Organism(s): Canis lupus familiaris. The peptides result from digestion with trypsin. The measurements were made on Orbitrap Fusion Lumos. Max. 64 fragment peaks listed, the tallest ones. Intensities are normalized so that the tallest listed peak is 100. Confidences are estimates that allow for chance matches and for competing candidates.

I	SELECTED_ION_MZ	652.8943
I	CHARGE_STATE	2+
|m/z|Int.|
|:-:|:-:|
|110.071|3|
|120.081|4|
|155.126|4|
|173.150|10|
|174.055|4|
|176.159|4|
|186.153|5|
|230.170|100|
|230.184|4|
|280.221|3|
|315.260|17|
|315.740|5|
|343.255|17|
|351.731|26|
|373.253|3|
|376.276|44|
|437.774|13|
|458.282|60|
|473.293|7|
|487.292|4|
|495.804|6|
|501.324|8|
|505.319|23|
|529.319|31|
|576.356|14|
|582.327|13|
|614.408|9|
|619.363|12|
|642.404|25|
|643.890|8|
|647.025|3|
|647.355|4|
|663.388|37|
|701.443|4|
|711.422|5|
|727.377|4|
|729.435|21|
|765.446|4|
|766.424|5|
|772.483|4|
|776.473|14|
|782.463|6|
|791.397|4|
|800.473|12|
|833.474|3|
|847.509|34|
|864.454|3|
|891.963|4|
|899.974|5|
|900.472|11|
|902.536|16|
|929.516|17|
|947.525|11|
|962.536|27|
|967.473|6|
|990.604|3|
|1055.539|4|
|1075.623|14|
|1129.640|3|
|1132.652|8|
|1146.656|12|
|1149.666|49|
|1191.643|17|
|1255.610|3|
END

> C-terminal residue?
Lysine, symbol K.

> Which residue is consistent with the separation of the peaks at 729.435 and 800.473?
With a residue mass of 71.037, alanine (A) matches the gap of 71.038.

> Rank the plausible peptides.
(tmt)-LDALSAEK(tmt) (confidence 0.99)

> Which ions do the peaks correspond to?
{"376.276": "y(1)", "505.319": "y(2)", "576.356": "y(3)", "663.388": "y(4)", "776.473": "y(5)", "847.509": "y(6)", "962.536": "y(7)", "343.255": "b(1)", "458.282": "b(2)", "529.319": "b(3)", "642.404": "b(4)", "729.435": "b(5)", "800.473": "b(6)", "929.516": "b(7)", "711.422": "b(5)-H2O", "782.463": "b(6)-H2O", "315.260": "a(1)", "501.324": "a(3)", "614.408": "a(4)", "701.443": "a(5)", "772.483": "a(6)", "643.890": "prec-H2O²⁺", "230.170": "intact tag"}

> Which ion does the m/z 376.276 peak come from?
m/z 376.276 = y(1); the last residue (K), charge 1+.